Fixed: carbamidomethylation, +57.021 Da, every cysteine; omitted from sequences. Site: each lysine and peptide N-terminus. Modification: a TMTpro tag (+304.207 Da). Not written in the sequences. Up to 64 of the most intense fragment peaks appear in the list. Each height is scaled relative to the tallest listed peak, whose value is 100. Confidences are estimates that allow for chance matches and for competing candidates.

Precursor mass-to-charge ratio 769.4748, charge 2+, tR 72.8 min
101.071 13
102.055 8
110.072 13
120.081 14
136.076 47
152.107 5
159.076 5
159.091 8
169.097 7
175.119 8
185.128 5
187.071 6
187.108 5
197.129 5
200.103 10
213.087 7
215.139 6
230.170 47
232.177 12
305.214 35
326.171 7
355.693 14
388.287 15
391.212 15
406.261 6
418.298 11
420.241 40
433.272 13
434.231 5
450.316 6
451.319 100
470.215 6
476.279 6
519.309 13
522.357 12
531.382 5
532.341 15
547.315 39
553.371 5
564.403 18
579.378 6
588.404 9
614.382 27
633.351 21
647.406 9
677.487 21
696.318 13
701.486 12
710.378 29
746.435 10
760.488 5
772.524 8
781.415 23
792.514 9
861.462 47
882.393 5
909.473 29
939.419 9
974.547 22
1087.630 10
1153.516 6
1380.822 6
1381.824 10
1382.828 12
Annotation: tag ion (305.214), b1 (420.241), y1 (451.319), b2 (519.309), y2 (564.403), b3 (633.351), y3 (677.487), b4 (746.435), y4 (792.514), b5 (861.462), b6 (974.547), b7 (1087.630)
Potential peptides:
1) DVNLDLIK: confident, 98%
Modifications: only the fixed ones | Molecular formula: C57[13C]14H122N12[15N]4O20 | Calculated mass: 1536.9372 Da | Intensity explained: 36% | Cleavages seen: 7 of 7 | Residues the ladder does not order: none
Further peaks fit a co-eluting peptide: GNAYAQIAIGTDDVYK (3+), giving b2 (476.279), b3 (547.315), y2 (614.382), b4 (710.378), b5 (781.415), b6 (909.473)

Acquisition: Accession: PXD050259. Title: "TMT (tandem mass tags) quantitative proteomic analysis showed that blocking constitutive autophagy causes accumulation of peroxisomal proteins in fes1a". Species sampled: Arabidopsis thaliana. Sample details: material: seedlings; medium: MS solid medium. The protein sample was treated with trypsin for digestion. Instrument used: Q Exactive HF. Fragmentation used: HCD.